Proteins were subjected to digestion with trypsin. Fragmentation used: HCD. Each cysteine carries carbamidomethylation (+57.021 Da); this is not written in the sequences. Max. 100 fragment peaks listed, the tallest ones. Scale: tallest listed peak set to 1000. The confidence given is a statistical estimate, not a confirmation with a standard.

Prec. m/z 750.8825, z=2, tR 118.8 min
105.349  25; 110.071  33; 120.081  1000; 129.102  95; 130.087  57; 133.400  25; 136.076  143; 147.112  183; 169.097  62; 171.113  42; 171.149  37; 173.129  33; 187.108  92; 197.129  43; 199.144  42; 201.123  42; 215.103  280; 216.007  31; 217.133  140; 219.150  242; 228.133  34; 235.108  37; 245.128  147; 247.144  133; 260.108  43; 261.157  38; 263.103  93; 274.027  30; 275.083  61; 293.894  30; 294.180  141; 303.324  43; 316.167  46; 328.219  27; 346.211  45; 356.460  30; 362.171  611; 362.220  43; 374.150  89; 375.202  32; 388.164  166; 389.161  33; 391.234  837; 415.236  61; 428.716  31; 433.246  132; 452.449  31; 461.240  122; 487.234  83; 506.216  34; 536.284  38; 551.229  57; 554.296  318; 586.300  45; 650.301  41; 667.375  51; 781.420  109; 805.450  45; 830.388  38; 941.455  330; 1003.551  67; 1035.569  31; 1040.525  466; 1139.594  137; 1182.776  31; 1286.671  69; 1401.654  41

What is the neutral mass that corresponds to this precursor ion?
In daltons, 1499.750, from (m/z − 1.00728) × 2.

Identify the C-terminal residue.
Lysine (K)

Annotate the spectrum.
imm(F) 120.08
y1-H2O+ 129.10
y1-NH3+ 130.09
imm(Y) 136.08
y1+ 147.11
int VV-CO 171.15
a2+ 187.11
int VV 199.14
b2+ 215.10
int PF-CO 217.13
int FV-CO 219.15
int NL 228.13
int DF-CO 235.11
int PF 245.13
int FV 247.14
int VC 260.11
int DF 263.10
int CN 275.08
y2+ 294.18
int FVV 346.21
b3+ 362.17
int VCN 374.15
int CNL 388.16
y3+ 391.23
a4+ 433.25
b4+ 461.24
int VCNL 487.23
y4-H2O+ 536.28
int CNLY 551.23
y4+ 554.30
y6+ 781.42
y7+ 941.46
y8+ 1040.53
y9+ 1139.59
y10+ 1286.67

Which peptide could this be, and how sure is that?
VDFVVCNLYPFK - 99%

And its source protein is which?
Bifunctional phosphoribosylaminoimidazolecarboxamide formyltransferase/IMP cyclohydrolase (ADE17, Q5A6R2, Candida albicans), residues 99 to 110.

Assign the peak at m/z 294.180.
Assignment for m/z 294.180: y2+, i.e. the last 2 residues (FK), charge 1+.

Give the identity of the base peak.
Assignment for m/z 120.081: imm(F), i.e. the immonium ion of phenylalanine.

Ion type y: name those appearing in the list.
y1, y2, y3, y4, y6, y7, y8, y9 and y10.